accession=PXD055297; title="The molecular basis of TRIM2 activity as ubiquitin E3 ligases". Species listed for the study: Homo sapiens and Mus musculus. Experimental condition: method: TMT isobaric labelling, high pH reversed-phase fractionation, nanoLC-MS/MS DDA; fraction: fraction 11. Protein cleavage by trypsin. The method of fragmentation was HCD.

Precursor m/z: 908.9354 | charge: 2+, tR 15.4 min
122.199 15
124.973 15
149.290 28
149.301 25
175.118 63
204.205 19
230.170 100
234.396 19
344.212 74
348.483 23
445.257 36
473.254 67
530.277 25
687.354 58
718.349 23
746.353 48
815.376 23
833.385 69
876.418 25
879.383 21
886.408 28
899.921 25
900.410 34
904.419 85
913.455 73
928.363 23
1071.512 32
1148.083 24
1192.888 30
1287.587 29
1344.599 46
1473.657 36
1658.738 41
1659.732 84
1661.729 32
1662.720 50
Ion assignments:
y(1) +R	175.118
y(6)	687.354
y(8) +PE	913.455
y(10) +SA	1071.512
y(12) +SE	1287.587
y(13) +G	1344.599
y(14) +E	1473.657
b(1) +(+229.16)-N	344.212
b(2) +E	473.254
b(3) +G	530.277
b(5) +SE	746.353
b(6) +S	833.385
b(7) +A	904.419
b(6)-H2O	815.376
b(7)-H2O	886.408
a(2)	445.257
a(7)	876.418
parent-H2O^2+	899.921
parent-NH3^2+	900.410
tag ion	230.170
Peptide call: (+229.16)-NEGSESAPEGQAQQR [0.99]
Mods: a TMT 6/10/11-plex tag on the N-terminus
Elemental formula: C69[13C]4H118N23[15N]O30
Error: +0.7 ppm
Cleavages seen: 8 of 14
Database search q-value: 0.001
Measured neutral mass: 1815.856 Da
Order not fixed by the main ion series: S4-E5, P8-E9, G10-Q14